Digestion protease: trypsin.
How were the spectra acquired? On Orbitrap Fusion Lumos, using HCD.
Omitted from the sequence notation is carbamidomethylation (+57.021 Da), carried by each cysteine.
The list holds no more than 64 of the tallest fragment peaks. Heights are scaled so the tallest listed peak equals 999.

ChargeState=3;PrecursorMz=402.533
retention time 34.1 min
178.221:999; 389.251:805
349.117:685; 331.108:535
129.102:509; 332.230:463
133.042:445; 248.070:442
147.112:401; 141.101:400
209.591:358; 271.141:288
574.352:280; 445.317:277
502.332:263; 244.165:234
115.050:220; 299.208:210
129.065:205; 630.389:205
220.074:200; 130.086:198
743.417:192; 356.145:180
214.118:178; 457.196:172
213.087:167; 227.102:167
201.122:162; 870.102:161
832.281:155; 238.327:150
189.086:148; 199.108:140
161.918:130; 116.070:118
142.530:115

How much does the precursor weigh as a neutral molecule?
That works out to 1204.577 Da: (m/z − 1.00728) × 3.

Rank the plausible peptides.
CSTPEEIK[GG]K (99%)

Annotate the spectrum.
129.102 [y1-H2O], 130.086 [y1-NH3], 133.042 [a1], 147.112 [y1], 220.074 [a2], 248.070 [b2], 331.108 [b3-H2O], 349.117 [b3], 356.145 [int(PEE)], 389.251 [y2], 502.332 [y3]

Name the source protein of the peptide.
Destrin (DSTN, P60981), residues 23 to 31.

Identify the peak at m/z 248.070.
The ion observed at m/z 248.070 is b2. It represents the first 2 residues (CS), charge 1+.

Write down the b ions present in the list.
b2 and b3.